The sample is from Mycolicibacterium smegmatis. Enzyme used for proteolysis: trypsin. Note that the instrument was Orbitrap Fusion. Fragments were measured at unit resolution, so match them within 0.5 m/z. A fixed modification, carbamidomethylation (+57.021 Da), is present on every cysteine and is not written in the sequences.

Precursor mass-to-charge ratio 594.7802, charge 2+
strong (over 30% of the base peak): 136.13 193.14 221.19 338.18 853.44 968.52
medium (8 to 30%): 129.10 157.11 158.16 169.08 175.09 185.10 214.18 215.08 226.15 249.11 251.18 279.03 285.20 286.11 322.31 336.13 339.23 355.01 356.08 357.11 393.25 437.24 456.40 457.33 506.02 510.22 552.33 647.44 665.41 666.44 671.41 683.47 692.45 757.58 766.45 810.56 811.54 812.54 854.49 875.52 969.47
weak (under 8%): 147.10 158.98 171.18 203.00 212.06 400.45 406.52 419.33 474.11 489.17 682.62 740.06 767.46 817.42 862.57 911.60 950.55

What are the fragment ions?
a2 = 193.14; y8 = 968.52; Imm-Y = 136.13; y7 = 853.44; b2 = 221.19; y1 = 175.09; y5 = 665.41; y3 = 437.24; y4 = 552.33; y6 = 766.45; y5 M+1 = 666.44; y1-NH3 = 158.16; b3 = 336.13; y1-H2O = 157.11; y8 M+1 = 969.47; y7 M+1 = 854.49; y3-H2O = 419.33; y8-H2O = 950.55; y6 M+1 = 767.46; b2-H2O = 203.00

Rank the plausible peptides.
GYDSTLDYVR (99%)

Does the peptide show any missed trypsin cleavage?
It has none.